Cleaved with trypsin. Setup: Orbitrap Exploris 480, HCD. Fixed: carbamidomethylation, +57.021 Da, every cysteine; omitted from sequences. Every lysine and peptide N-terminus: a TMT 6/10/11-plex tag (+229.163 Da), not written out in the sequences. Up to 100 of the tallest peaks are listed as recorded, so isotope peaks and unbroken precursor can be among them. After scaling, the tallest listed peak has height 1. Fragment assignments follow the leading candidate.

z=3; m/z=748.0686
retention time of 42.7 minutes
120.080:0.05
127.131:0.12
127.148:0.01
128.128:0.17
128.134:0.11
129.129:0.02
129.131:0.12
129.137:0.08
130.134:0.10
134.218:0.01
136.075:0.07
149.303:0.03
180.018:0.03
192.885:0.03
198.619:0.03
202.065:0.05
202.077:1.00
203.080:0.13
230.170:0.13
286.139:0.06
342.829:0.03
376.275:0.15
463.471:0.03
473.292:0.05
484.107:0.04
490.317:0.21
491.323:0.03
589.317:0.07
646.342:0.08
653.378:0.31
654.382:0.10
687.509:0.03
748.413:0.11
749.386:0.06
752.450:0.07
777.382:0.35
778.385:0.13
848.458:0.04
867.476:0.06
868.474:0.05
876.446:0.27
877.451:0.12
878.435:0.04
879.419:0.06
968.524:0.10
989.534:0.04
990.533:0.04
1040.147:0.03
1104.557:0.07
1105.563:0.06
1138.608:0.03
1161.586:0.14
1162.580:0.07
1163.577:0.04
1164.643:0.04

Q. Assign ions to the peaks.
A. 127.13 (tag reporter) | 128.13 (tag reporter) | 128.13 (tag reporter) | 129.13 (tag reporter) | 129.13 (tag reporter) | 129.14 (tag reporter) | 130.13 (tag reporter) | 136.08 (immonium Y) | 230.17 (intact tag) | 286.14 (internal LDG) | 376.28 (y1) | 473.29 (y2-NH3) | 490.32 (y2) | 491.32 (y2 M+1) | 589.32 (b3) | 646.34 (b4) | 653.38 (y3) | 654.38 (y3 M+1) | 749.39 (a5) | 752.45 (y4) | 777.38 (b5) | 778.39 (b5 M+1) | 848.46 (a6) | 867.48 (y5) | 868.47 (y5 M+1) | 876.45 (b6) | 877.45 (b6 M+1) | 968.52 (y6) | 989.53 (b7) | 990.53 (b7 M+1) | 1104.56 (b8) | 1105.56 (b8 M+1) | 1161.59 (b9) | 1162.58 (b9 M+1) | 1163.58 (b9 M+2)

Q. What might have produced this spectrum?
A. MLDGMVLDGLTDVYNK
Estimated probability: 99%
Not ruled out: none

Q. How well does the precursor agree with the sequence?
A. theoretical_mz=748.0670; error=+2.2 ppm.

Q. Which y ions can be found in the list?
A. y1, y2, y3, y4, y5 and y6.

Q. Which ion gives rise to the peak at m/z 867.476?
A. m/z: 867.476 | Ion: y5 | Description: the last 5 residues (DVYNK), charge 1+

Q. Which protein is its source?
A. acetyl-CoA C-acetyltransferase (EU348_02640, A0A411DIA1, Chryseobacterium indologenes), residues 138 to 153.